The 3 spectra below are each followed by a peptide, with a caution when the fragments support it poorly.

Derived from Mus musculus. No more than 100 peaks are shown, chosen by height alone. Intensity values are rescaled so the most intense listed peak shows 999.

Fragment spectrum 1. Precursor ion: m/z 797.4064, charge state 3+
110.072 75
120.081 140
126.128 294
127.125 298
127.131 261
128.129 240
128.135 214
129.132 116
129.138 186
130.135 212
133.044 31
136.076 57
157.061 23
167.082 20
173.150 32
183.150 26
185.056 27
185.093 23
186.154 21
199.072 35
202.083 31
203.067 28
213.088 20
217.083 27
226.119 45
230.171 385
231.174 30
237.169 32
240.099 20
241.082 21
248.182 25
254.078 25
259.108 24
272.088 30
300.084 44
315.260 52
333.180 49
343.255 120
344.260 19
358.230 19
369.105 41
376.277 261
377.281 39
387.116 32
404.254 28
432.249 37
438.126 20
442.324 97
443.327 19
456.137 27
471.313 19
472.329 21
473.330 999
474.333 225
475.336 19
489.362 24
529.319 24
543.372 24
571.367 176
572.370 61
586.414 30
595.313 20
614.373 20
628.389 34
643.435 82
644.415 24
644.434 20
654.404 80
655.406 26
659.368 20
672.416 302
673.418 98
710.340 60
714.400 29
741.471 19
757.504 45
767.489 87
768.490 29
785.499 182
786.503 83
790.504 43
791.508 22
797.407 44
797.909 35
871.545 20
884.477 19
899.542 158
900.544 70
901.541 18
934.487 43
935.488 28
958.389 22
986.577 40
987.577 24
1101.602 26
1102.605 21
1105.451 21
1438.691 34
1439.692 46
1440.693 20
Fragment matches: nothing assigned
Call: none found
Precursor neutral mass: 2389.197 Da

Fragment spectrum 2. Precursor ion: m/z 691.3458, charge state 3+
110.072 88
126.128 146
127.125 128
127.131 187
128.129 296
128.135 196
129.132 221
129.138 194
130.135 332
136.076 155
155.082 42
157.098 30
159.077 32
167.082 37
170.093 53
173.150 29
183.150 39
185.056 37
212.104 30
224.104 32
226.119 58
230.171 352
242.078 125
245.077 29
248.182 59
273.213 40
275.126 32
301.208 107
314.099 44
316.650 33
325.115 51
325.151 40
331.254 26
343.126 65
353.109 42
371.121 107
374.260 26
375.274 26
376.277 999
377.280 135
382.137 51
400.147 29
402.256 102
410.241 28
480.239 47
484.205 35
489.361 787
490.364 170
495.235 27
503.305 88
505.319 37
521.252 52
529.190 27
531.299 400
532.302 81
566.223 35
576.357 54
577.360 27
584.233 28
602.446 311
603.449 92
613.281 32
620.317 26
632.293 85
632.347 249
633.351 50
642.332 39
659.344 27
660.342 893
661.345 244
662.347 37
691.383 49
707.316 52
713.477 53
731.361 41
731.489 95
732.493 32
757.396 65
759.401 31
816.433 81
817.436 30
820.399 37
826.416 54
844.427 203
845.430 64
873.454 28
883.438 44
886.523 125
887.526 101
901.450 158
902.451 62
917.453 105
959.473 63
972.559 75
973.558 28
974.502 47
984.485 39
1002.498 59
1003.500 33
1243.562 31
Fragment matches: 376.277 y1 +K[+229.1629]; 489.361 y2 +I; 602.446 y3 +L; 731.489 y4 +E; 301.208 b1 +[+229.1629]-A; 402.256 b2 +T; 531.299 b3 +E; 660.342 b4 +E; 757.396 b5 +P; 844.427 b6 +S; 901.450 b7 +G; 1002.498 b8 +T; 713.477 y4-H2O; 972.559 y7-H3PO4; 642.332 b4-H2O; 826.416 b6-H2O; 883.438 b7-H2O; 984.485 b8-H2O; 1243.562 b11-H3PO4; 273.213 a1; 374.260 a2; 503.305 a3; 632.347 a4; 816.433 a6; 873.454 a7; 974.502 a8; 159.077 internal GT; 245.077 internal DE; 230.171 cleaved tag; 126.128 reporter; 127.125 reporter; 127.131 reporter; 128.129 reporter; 128.135 reporter; 129.132 reporter; 129.138 reporter; 130.135 reporter; 377.280 y1 13C; 490.364 y2 13C; 532.302 b3 13C; 603.449 y3 13C; 633.351 a4 13C; 661.345 b4 13C; 662.347 b4 13C2; 732.493 y4 13C; 817.436 a6 13C; 845.430 b6 13C; 902.451 b7 13C; 973.558 y7-H3PO4 13C; 1003.500 b8 13C
Call: [+229.1629]-ATEEPSGTGS[+79.9663]DELIK[+229.1629]
Confidence: high
Competing matches: none
Theoretical neutral mass: 2071.0128 Da
Intensity explained: 77%
Bond coverage: 12 of 14
Precursor neutral mass: 2071.016 Da

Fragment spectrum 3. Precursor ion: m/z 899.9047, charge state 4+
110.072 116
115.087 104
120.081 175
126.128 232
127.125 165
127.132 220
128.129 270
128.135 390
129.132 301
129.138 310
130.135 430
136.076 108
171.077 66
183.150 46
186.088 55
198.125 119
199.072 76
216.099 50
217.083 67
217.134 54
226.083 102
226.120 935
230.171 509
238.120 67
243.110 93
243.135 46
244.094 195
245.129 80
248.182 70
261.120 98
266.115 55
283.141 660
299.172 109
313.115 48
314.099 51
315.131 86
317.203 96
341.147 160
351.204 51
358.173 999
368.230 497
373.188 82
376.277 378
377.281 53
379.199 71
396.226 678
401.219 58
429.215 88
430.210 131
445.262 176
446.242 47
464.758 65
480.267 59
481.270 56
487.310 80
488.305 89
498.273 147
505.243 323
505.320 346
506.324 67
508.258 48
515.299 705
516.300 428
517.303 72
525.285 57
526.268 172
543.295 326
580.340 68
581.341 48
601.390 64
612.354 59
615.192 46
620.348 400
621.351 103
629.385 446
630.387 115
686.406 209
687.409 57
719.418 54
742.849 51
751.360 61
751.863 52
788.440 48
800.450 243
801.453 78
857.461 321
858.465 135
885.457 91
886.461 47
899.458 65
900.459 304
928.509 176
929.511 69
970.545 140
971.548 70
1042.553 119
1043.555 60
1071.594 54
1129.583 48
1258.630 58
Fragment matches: 376.277 y1 +K[+229.1629]; 505.320 y2 +E; 620.348 y3 +D; 719.418 y4 +V; 317.203 b1 +[+229.1629]-S; 445.262 b2 +Q; 629.385 b4 +AL; 686.406 b5 +G; 800.450 b6 +N; 928.509 b7 +Q; 1042.553 b8 +N; 1129.583 b9 +S; 1258.630 b10 +E; 487.310 y2-H2O; 351.204 y4-H2O 2+; 788.440 y5-H3PO4; 612.354 b4-NH3; 488.305 a3; 601.390 a4; 315.131 internal NEA; 230.171 cleaved tag; 126.128 reporter; 127.125 reporter; 127.132 reporter; 128.129 reporter; 128.135 reporter; 129.132 reporter; 129.138 reporter; 130.135 reporter; 377.281 y1 13C; 506.324 y2 13C; 621.351 y3 13C; 630.387 b4 13C; 687.409 b5 13C; 801.453 b6 13C; 929.511 b7 13C; 1043.555 b8 13C
Call: [+229.1629]-SQALGNQNSENEALLEGDDDTLS[+79.9663]S[+79.9663]VDEK[+229.1629]
Confidence: low
Competing matches: [+229.1629]-SQALGNQNSENEALLEGDDDT[+79.9663]LSS[+79.9663]VDEK[+229.1629] - very low; [+229.1629]-SQALGNQNSENEALLEGDDDT[+79.9663]LS[+79.9663]SVDEK[+229.1629] - very low
The peaks do not settle the modification site.
Precursor neutral mass: 3595.590 Da